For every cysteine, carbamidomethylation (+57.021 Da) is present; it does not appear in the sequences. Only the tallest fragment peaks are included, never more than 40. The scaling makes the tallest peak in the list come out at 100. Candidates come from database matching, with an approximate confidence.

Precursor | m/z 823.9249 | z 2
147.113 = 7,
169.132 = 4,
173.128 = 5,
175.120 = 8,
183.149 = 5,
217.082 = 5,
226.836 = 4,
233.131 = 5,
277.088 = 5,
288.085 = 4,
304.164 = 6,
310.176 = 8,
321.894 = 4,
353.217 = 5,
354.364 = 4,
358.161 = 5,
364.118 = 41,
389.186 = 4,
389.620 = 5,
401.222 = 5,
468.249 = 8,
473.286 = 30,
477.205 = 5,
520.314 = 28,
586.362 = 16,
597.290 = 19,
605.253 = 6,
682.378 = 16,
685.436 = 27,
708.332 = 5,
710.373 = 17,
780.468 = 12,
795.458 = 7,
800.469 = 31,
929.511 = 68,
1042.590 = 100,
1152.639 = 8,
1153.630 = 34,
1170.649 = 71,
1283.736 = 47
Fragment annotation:
y(1)	175.120
b(2)	217.082
EM(+15.99) internal	277.088
LED internal	358.161
b(3)	364.118
M(+15.99)IQ internal	389.186
y(4)	473.286
b(4)	477.205
y(5)	586.362
b(5)	605.253
y(6)	685.436
y(7)	800.469
y(8)	929.511
y(9)	1042.590
y(10)-H2O	1152.639
y(10)-NH3	1153.630
y(10)	1170.649
y(11)	1283.736
Plausible peptides:
  SEM(+15.99)IQLEDVLGQLR - 99%
Precursor mass error: +0.4 ppm
Explained intensity: 74%
Backbone bonds with an ion: 10 of 13
Taxon: Trichoplusia ni
Observed mass: 1645.835 Da
Residues whose order the peaks leave open: S1-E2, G11-L13

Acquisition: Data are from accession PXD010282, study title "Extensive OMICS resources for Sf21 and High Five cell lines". Species in the dataset: Spodoptera frugiperda and Trichoplusia ni. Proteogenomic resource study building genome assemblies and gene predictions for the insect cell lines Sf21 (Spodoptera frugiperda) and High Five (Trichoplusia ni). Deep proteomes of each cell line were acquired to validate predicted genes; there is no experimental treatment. The sample: strain: High Five; material: cells; extract: tryptic peptides, high pH reversed-phase prefractionated; method: MaxQuant Andromeda peak list, HCD FTMS. Proteins were subjected to digestion with trypsin. These are deconvoluted peaks, so an ion of higher charge, the precursor included, can appear at its 1+ m/z.